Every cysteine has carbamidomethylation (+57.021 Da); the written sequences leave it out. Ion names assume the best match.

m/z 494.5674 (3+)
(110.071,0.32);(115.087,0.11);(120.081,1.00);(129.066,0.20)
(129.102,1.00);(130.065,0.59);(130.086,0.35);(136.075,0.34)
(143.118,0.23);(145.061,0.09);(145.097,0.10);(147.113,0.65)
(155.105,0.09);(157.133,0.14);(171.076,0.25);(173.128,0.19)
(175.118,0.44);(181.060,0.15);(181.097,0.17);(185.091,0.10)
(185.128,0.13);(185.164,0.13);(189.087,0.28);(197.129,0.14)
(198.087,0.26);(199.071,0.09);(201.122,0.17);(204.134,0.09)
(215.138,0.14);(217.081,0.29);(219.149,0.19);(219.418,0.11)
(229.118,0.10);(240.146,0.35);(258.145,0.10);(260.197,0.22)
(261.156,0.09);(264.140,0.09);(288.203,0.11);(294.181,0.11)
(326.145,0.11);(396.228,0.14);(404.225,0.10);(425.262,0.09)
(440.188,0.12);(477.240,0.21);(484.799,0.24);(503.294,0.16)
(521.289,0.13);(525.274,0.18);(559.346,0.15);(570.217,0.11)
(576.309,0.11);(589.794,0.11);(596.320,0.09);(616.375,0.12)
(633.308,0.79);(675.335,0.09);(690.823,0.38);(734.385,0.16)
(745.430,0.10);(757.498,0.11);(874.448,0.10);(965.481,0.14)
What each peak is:
y1 +R 175.118
y6++ 396.228
y8++ +EE 525.274
y9++ +E 589.794
y10++ +S 633.308
y11++ +D 690.823
b2 +TD 217.081
b2-H2O 199.071
a2 189.087
imm F 120.081
Plausible peptides:
#1 TDSEEEIREAFR | 99%
Molecular formula: C61H96N18O25
Calculated mass: 1480.6794 Da
Error: +0.7 ppm
Share of listed intensity explained: 27%
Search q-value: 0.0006
Protein's organism: Homo sapiens
Precursor neutral mass: 1480.680 Da
Peptide ends: one end was not made by the enzyme

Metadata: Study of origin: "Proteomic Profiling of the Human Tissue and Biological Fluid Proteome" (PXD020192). The sample was obtained from Homo sapiens. Conditions of this sample: material: medulla oblongata; clinical group: normal. Protein cleavage by trypsin. Instrument: Q Exactive HF; fragmentation: HCD.